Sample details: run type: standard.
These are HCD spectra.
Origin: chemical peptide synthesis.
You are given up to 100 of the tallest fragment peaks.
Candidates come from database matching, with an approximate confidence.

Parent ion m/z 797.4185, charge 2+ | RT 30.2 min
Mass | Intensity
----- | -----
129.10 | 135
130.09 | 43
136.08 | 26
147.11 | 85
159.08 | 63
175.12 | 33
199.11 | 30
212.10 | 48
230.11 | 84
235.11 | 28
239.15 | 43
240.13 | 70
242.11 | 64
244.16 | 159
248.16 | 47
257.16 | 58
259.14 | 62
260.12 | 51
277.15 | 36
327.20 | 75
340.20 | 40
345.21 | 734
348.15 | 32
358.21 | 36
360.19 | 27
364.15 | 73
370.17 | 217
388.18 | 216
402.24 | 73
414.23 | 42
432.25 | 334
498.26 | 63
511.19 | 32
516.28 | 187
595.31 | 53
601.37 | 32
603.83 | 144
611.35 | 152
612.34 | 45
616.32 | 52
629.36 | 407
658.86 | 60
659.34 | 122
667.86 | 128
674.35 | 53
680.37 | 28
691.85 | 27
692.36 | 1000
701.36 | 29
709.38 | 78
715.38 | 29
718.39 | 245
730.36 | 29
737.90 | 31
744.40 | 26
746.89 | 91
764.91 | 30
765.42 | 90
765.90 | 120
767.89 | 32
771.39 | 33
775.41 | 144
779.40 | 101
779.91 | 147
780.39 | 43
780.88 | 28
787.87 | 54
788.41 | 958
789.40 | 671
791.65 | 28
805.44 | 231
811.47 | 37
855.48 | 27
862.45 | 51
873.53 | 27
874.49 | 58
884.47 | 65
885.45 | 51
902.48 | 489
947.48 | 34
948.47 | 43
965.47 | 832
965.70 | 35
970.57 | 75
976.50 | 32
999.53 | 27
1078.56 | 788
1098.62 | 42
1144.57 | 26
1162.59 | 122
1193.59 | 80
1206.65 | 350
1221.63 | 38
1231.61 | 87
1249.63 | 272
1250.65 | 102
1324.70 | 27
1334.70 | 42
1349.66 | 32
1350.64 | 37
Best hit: TGTQKIC[+57.0215]LPYSPTK (very high, 99%)
Modifications: carbamidomethylation on C7
Chemical formula: C70H116N18O22S
Stretches of unproven order: none
Peak annotations: 129.10 (y_1-18), 130.09 (y_1-17), 136.08 (Y immonium), 147.11 (y_1), 159.08 (b_2), 199.11 (int(PT)), 212.10 (int(TQ-18)), 230.11 (int(TQ)), 242.11 (b_3-18), 248.16 (y_2), 257.16 (int(QK)), 260.12 (b_3), 327.20 (y_3-18), 340.20 (int(TQK-18)), 345.21 (y_3), 348.15 (int(PYS)), 358.21 (int(TQK)), 360.19 (a_4), 370.17 (b_4-18), 388.18 (b_4), 414.23 (y_4-18), 432.25 (y_4), 498.26 (b_5-18), 516.28 (b_5), 595.31 (y_5), 603.83 (y_10^2), 611.35 (b_6-18), 616.32 (b_11-18^2), 629.36 (b_6), 658.86 (y_11-18^2), 659.34 (y_11-17^2), 667.86 (y_11^2), 674.35 (y_6-18), 692.36 (y_6), 709.38 (y_12-18^2), 718.39 (y_12^2), 737.90 (y_13-18^2), 746.89 (y_13^2), 771.39 (b_7-18), 788.41 (parent-18^2), 789.40 (b_7), 805.44 (y_7), 874.49 (a_8), 884.47 (b_8-18), 885.45 (b_8-17), 902.48 (b_8), 965.47 (y_8), 999.53 (b_9), 1078.56 (y_9), 1144.57 (b_10-18), 1162.59 (b_10), 1206.65 (y_10), 1221.63 (a_11), 1231.61 (b_11-18), 1249.63 (b_11), 1334.70 (y_11)